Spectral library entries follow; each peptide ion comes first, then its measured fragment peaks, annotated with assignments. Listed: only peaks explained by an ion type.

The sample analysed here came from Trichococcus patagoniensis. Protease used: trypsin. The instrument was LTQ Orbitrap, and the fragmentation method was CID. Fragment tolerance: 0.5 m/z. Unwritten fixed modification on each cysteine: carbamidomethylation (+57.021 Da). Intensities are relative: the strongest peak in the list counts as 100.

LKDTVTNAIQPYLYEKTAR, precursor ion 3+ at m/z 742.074
357.14/10 (b3)
475.23/7 (y4)
557.14/18 (b5)
570.88/45 (y9^2)
691.47/15 (y11^2)
704.68/29 (y18^3)
727.07/26 (y12^2)
767.40/29 (y6)
768.28/14 (y6 M+1)
834.82/73 (y14^2)
843.28/27 (b8)
880.35/13 (y7)
884.05/27 (y15^2)
934.34/38 (y16^2)
956.57/16 (b9)
957.46/12 (b9 M+1)
990.05/8 (b17^2)
991.91/100 (y17^2)
1084.26/24 (b10)
1085.26/20 (b10 M+1)
1140.54/70 (y9)
1141.52/37 (y9 M+1)
Estimated probability: 99%